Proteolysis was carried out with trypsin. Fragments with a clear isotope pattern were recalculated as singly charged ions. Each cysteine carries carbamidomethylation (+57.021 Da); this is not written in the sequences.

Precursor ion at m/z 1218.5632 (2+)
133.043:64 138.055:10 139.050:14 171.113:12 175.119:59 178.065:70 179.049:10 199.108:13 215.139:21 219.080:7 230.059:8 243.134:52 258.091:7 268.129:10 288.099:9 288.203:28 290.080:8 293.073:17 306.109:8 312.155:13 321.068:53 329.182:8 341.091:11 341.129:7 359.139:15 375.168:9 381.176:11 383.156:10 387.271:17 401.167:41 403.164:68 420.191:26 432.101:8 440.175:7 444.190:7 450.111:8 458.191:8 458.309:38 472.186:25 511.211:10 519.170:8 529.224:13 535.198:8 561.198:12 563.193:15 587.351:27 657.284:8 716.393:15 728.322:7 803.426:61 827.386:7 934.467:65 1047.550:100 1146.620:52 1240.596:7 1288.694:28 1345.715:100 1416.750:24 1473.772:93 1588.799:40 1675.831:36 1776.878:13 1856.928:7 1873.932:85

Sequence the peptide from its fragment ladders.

For precursor m/z 1218.5632 and charge 2+: neutral mass 2435.112 Da.

y ions: C-terminus first, starting mass water plus a proton (19.018):
y1 175.119: +156.101 = R
y2 288.203: +113.084 = L/I
y3 387.271: +99.068 = V
y4 458.309: +71.038 = A
y5 587.351: +129.042 = E
y6 716.393: +129.042 = E
y7 803.426: +87.033 = S
y8 934.467: +131.041 = M
y9 1047.550: +113.083 = L/I
y10 1146.620: +99.070 = V
y12 1288.694: +142.074 = possibly A + A
y13 1345.715: +57.021 = G
y14 1416.750: +71.035 = A
y15 1473.772: +57.022 = G
y16 1588.799: +115.027 = D
y17 1675.831: +87.032 = S
y18 1776.878: +101.047 = T
y19 1873.932: +97.054 = P
What is left from the last y ion to MH+: 562.19 = an open gap

b ladder, read from the N-terminal end, beginning with a proton (1.007):
b2 243.134: +242.127 = maybe E + L/I, or K + N; order not shown
b3 403.164: +160.030 = C(+57.02)
b4 563.193: +160.029 = C(+57.02)

Result: [242.127 Da]CCPTSDGAG[142.074 Da]VLMSEEAVLR, incomplete where a mass is shown. Read L as L or I.

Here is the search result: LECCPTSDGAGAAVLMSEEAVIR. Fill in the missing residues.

242.127: LE, 242.127 by calculation
142.074: AA, 142.074 by calculation
The peptide's calculated mass is 2435.113 Da.

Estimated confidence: near certain
Annotated peaks: 175.119 y1, 288.203 y2, 387.271 y3, 458.309 y4, 587.351 y5, 716.393 y6, 803.426 y7, 934.467 y8, 1047.550 y9, 1146.620 y10, 1288.694 y12, 1345.715 y13, 1416.750 y14, 1473.772 y15, 1588.799 y16, 1675.831 y17, 1776.878 y18, 1873.932 y19, 243.134 b2, 403.164 b3, 563.193 b4, 215.139 a2, 375.168 a3, 535.198 a4, 171.113 int(AV), 199.108 int(PT), 219.080 int(MS), 258.091 int(CP), 290.080 int(EC), 293.073 int(CC-28), 321.068 int(CC), 341.129 int(CPT-18), 359.139 int(CPT), 401.167 int(PTSD), 432.101 int(ECC-18), 450.111 int(ECC), 458.191 int(PTSDG), 519.170 int(CCPT), 529.224 int(PTSDGA), 133.043 Imm-C(cam)